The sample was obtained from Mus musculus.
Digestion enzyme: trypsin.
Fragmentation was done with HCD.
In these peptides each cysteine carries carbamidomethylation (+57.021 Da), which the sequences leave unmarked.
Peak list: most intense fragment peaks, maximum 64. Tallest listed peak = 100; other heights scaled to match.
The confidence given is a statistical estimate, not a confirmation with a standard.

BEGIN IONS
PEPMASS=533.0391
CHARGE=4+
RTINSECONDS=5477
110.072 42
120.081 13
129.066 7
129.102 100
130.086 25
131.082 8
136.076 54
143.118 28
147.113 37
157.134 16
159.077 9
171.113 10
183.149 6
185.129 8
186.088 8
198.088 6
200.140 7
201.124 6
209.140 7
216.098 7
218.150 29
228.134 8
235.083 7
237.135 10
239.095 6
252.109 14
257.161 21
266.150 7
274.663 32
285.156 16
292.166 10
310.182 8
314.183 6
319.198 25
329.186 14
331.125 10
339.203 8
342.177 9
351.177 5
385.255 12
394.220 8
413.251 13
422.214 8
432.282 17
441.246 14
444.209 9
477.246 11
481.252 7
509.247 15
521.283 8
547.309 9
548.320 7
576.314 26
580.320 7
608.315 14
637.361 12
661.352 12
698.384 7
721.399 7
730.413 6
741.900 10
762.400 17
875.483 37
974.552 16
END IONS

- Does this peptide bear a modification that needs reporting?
  Modifications to report: none.

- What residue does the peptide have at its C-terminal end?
  K, that is, lysine.

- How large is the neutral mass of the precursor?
  2128.127 Da, i.e. (m/z − 1.00728) × 4.

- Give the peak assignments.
  147.113 [y1 +K] | 218.150 [y2 +A] | 319.198 [y3 +T] | 432.282 [y4 +L] | 547.309 [y5 +D] | 661.352 [y6 +N] | 762.400 [y7 +T] | 875.483 [y8 +L] | 974.552 [y9 +V] | 698.384 [y13++] | 741.900 [y14++ +S] | 292.166 [b2 +YK] | 477.246 [b5 +AGG] | 576.314 [b6 +V] | 129.102 [y1-H2O] | 130.086 [y1-NH3] | 200.140 [y2-H2O] | 201.124 [y2-NH3] | 548.320 [a6] | 129.066 [internal AG] | 131.082 [internal AS-CO] | 143.118 [internal VA-CO] | 159.077 [internal AS] | 171.113 [internal VA] | 186.088 [internal AGG] | 198.088 [internal TN-H2O] | 209.140 [internal HV-CO] | 216.098 [internal TN] | 228.134 [internal LN] | 237.135 [internal HV] | 252.109 [internal NH] | 257.161 [internal KAG] | 285.156 [internal GLN] | 314.183 [internal KAGG] | 331.125 [internal TND] | 351.177 [internal NHV] | 422.214 [internal GLNH] | 444.209 [internal LTND] | 110.072 [imm H] | 136.076 [imm Y]

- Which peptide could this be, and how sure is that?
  {"YKAGGVASGLNHVLTNDLTAK": 0.99}

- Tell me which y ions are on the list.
  y1, y2, y3, y4, y5, y6, y7, y8, y9, y13 and y14.

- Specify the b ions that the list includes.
  b2, b5 and b6.

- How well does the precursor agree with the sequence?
  The error is -0.2 ppm relative to the theoretical m/z of 533.0392.